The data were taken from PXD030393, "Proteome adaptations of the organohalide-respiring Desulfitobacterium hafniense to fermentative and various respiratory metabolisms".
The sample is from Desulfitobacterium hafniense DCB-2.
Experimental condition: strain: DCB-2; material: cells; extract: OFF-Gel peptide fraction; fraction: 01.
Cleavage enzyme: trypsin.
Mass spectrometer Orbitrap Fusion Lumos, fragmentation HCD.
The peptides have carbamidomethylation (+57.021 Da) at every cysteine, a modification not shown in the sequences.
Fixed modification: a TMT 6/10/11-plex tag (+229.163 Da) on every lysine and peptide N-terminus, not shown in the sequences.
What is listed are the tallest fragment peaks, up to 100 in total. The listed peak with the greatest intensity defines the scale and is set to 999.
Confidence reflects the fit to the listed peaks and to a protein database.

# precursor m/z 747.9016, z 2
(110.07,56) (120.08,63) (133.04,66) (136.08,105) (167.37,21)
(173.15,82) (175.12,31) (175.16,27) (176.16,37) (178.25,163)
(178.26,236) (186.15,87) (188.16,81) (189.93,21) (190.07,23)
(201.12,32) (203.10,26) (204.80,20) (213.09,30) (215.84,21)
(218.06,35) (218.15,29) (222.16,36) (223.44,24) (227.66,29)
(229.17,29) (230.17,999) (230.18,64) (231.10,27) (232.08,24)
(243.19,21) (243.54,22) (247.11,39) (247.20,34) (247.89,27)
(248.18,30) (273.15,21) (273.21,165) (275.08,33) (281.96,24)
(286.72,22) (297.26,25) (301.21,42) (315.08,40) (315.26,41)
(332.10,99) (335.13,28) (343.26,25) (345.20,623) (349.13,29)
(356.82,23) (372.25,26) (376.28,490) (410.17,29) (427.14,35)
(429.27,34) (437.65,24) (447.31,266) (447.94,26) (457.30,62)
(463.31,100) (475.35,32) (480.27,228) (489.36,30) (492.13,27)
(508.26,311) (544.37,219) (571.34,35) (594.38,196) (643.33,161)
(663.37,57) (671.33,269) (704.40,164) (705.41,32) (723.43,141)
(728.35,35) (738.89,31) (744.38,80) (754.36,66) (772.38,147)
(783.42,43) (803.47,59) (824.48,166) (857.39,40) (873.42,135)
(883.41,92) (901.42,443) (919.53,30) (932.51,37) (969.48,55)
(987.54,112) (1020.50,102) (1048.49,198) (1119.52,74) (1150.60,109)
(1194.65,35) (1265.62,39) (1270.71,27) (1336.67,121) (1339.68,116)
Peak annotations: 376.28 y1; 447.31 y2; 594.38 y3; 723.43 y4; 824.48 y5; 987.54 y6; 1150.60 y7; 345.20 b1; 508.26 b2; 671.33 b3; 772.38 b4; 901.42 b5; 1048.49 b6; 1119.52 b7; 705.41 y4-H2O; 754.36 b4-H2O; 883.41 b5-H2O; 480.27 a2; 643.33 a3; 744.38 a4; 873.42 a5; 1020.50 a6; 738.89 prec-H2O^2; 203.10 internal-TE-CO; 213.09 internal-TE-H2O; 231.10 internal-TE; 120.08 Imm-F; 136.08 Imm-Y; 230.17 cleaved tag
Sequences that fit: {"DYYTEFAK": 0.99}
Modified residues: only the fixed ones
Chemical formula: C65[13C]8H105N11[15N]2O20
Calculated mass: 1493.7808 Da
Precursor error: +5.3 ppm
Matched intensity: 61%
Protein match: Hydroxylamine reductase (hcp, B8FWP2)
Organism: Desulfitobacterium hafniense
Observed mass: 1493.789 Da
Order not shown by the fragments: none